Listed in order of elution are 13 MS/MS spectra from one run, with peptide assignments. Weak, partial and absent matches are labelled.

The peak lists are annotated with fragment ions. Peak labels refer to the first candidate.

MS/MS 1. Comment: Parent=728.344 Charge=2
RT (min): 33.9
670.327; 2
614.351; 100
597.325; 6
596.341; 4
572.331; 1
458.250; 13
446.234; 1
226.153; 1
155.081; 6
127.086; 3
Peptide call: unassigned

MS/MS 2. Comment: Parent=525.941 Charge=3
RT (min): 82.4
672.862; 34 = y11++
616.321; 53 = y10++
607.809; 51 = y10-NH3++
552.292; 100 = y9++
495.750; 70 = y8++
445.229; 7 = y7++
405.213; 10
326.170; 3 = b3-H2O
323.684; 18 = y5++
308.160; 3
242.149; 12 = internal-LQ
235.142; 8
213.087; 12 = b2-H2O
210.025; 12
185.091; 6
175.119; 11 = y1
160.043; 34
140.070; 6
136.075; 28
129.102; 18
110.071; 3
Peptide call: ETLQLTQDSVRER with an M+1 precursor 0.99
Theoretical neutral mass: 1573.8060 Da | Bonds covered: 7 of 12 | Protein: DUF883 domain-containing protein (PP_2105, Q88L30) | Protein positions: 55-67 | Taxon: Pseudomonas putida | Order not fixed by the main ion series: E1-T2, Q7-D8, S9-E12

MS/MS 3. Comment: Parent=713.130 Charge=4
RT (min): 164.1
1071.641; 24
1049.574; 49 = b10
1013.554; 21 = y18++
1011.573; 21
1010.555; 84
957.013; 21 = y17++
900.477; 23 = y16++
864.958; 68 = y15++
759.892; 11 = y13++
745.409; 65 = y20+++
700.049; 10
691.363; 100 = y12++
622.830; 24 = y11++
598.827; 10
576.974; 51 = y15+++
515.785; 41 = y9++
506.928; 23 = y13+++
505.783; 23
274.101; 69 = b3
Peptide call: SADVEIHALLAPLHHVDTADRVIAER with an M+1 precursor 0.90
Theoretical neutral mass: 2847.4991 Da | Bonds covered: 10 of 25 | Protein: Porphobilinogen deaminase (hemC, Q88RE5) | Protein positions: 207-232 | Taxon: Pseudomonas putida | Order not fixed by the main ion series: S1-D3, V4-I6, H7-A8, P12-L13, V16-D17, T18-R26

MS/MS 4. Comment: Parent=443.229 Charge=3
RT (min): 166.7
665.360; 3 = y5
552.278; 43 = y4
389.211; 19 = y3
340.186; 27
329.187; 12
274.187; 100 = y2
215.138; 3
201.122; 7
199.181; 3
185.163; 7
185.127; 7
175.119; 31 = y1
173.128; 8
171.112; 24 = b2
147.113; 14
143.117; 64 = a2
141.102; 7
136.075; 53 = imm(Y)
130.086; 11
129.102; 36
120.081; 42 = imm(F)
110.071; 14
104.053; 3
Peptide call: GLEFSQIYDVR with an M+1 precursor 0.99
Theoretical neutral mass: 1325.6616 Da | Bonds covered: 6 of 10 | Protein: GTP pyrophosphokinase (relA, Q88MB8) | Protein positions: 278-288 | Taxon: Pseudomonas putida | Order not fixed by the main ion series: G1-L2, E3-Q6

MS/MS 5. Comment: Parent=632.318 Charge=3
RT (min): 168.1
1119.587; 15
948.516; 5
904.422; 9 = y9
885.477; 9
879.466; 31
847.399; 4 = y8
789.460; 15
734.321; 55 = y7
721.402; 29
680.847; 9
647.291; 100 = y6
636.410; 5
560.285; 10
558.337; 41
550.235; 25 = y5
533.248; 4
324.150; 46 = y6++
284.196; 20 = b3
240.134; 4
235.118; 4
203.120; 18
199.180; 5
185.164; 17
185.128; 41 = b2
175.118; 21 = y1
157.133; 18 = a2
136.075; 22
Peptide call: IAVIDFETTGISPGTGC[+57.0215]R with an M+1 precursor 0.90
Theoretical neutral mass: 1892.9302 Da | Bonds covered: 8 of 17 | Protein: Exonuclease (PP_4768, Q88DQ5) | Protein positions: 4-21 | Taxon: Pseudomonas putida | Order not fixed by the main ion series: I1-A2, I4-T9, G14-C17

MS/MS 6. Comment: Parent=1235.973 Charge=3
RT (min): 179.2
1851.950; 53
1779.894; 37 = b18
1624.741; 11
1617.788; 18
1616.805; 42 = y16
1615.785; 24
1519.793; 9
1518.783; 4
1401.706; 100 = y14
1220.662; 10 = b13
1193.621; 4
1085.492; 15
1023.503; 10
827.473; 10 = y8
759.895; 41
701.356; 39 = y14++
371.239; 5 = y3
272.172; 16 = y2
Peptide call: VSPAAVTHGSLTVTITEDPIVSQPGAFSN[+0.9840]GQTAVVPR with an M+1 precursor 0.60

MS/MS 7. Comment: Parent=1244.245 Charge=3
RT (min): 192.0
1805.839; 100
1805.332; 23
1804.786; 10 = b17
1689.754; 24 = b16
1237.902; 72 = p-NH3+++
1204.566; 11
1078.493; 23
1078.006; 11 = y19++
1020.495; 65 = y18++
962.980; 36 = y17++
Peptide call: MRELALQSANGSNSDDDRASMQQEFTALSGELTR with an M+2 precursor 0.55

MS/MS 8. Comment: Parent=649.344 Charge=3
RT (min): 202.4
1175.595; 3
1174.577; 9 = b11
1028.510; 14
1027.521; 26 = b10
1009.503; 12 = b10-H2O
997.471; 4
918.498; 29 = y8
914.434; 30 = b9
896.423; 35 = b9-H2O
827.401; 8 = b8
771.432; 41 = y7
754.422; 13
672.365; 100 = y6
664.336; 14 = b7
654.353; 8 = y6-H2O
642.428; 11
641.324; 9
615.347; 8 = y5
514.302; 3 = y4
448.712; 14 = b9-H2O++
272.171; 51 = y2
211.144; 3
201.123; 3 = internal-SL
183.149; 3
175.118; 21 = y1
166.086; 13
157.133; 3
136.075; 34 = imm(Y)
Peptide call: HGLELGGYSLFVGTIEPR with an M+1 precursor 0.99
Theoretical neutral mass: 1944.0105 Da | Bonds covered: 10 of 17 | Protein: Glycosyl transferase WbpY (wbpY, Q88LX6) | Protein positions: 196-213 | Taxon: Pseudomonas putida | Order not fixed by the main ion series: H1-G7, I15-E16

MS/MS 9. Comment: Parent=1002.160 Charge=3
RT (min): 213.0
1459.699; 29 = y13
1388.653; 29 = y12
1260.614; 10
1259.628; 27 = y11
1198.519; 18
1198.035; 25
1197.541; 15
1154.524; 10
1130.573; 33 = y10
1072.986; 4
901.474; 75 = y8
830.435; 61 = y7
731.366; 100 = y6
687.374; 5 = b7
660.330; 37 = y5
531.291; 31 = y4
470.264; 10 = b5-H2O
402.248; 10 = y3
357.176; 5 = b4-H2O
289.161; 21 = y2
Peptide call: TVSSIQAMNQQIATAAEEQTAVAEEINR with an M+1 precursor 0.85
Theoretical neutral mass: 3002.4615 Da | Bonds covered: 12 of 27 | Protein: Methyl-accepting chemotaxis protein McpQ (mcpQ, Q88D09) | Protein positions: 569-596 | Taxon: Pseudomonas putida | Order not fixed by the main ion series: T1-A7, M8-A15, Q19-T20, N27-R28

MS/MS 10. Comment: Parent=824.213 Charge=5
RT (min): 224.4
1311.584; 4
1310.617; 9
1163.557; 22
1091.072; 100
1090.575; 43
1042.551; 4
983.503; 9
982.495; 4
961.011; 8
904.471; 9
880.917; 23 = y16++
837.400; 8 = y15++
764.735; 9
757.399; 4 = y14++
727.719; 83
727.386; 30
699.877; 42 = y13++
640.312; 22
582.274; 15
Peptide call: SLIPHLFDGKLPDFNLGTFN[+0.9840]GASC[+57.0215]DPALADRLQGVC[+57.0215]AK with an M+1 precursor 0.40; else SLIPHLFDGKLPDFNLGTFNGASC[+57.0215]DPALADRLQGVC[+57.0215]AK with an M+2 precursor 0.15; else SLIPHLFDGKLPDFN[+0.9840]LGTFNGASC[+57.0215]DPALADRLQGVC[+57.0215]AK with an M+1 precursor 0.10
A deamidated peptide is hard to tell from a heavier isotope of the unmodified one.

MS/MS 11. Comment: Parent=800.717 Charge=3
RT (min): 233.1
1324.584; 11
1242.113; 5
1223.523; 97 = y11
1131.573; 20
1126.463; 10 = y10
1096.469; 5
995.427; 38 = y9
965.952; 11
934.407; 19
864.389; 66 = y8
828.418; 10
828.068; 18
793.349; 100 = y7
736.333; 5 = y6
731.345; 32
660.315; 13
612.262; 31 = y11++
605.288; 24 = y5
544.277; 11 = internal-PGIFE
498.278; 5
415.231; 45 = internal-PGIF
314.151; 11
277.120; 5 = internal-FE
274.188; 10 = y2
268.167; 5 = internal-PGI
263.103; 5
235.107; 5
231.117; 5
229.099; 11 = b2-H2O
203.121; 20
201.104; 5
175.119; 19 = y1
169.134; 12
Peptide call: VM[+15.9949]TIAPGIFETPMMAGMSDEVR with an M+1 precursor 0.70; else VMTIAP[+15.9949]GIFETPMMAGMSDEVR with an M+1 precursor 0.15
Same sequence; the site is what is uncertain.
Protein: 3-hydroxyacyl-CoA dehydrogenase type-2 (fadBA, Q88KS5) | Protein positions: 186-207 | Taxon: Pseudomonas putida

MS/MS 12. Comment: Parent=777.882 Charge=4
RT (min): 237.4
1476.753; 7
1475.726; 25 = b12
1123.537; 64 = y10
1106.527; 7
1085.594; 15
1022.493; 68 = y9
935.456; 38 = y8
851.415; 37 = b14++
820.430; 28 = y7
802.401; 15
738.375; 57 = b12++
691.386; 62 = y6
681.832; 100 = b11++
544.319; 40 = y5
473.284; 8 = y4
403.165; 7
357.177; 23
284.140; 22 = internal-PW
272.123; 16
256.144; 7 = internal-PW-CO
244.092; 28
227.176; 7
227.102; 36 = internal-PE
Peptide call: SQPHSFHIWLELPEPWTSDEFANLAR with an M+1 precursor 0.90
Theoretical neutral mass: 3106.4937 Da | Bonds covered: 10 of 25 | Protein: Transcriptional regulator, GntR family (PP_0486, Q88QK4) | Protein positions: 394-419 | Taxon: Pseudomonas putida | Order not fixed by the main ion series: S1-E11, P13-E14, P15-W16, N23-R26

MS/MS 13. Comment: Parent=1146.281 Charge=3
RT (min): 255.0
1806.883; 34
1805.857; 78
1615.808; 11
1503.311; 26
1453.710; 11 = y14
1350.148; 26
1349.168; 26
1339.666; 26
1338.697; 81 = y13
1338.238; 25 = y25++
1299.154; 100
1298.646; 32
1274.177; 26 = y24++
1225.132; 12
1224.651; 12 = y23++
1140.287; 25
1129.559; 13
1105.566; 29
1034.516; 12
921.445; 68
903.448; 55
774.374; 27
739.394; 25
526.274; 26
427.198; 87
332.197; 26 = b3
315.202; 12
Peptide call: FALVDDVKVLEQQLLAAKDAHDELAGALAQSR with an M+2 precursor 0.60

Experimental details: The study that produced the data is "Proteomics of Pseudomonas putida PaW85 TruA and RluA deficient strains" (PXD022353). The biological source of the sample is Pseudomonas putida KT2440. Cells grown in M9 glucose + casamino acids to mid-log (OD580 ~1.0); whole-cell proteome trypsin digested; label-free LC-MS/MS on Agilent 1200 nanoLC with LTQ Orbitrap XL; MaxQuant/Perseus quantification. Conditions of this sample: strain: PaW85 (KT2440 isogenic); material: whole cells; genotype: rluA deletion; medium: M9 glucose + casamino acids; time: mid-log phase. enzyme=trypsin. Note that the instrument was LTQ Orbitrap XL.